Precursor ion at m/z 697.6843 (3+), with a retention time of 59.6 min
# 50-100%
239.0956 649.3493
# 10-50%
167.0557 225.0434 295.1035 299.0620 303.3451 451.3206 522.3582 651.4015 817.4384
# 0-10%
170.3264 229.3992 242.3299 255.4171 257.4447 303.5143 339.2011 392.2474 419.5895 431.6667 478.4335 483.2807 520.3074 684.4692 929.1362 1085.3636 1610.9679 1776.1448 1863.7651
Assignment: (tmtpro)-SQEPATSGC(cam)SMEAK(tmtpro) [99%]
Calculated mass: 2090.0269 Da
Precursor mass error: +2.0 ppm
Matched intensity: 41%
Precursor neutral mass: 2090.031 Da
Stretches of unproven order: P4-A5, T6-M11
Labelled peaks:
b3	649.3493
y2	522.3582
y1	451.3206
b5	817.4384
y3	651.4015
b2	520.3074
b1	392.2474

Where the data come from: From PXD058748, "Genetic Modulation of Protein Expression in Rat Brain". Organism: Rattus norvegicus. Sample conditions: material: whole brain. Protein cleavage by trypsin. Tandem mass spectra were obtained on Orbitrap Fusion by means of HCD fragmentation.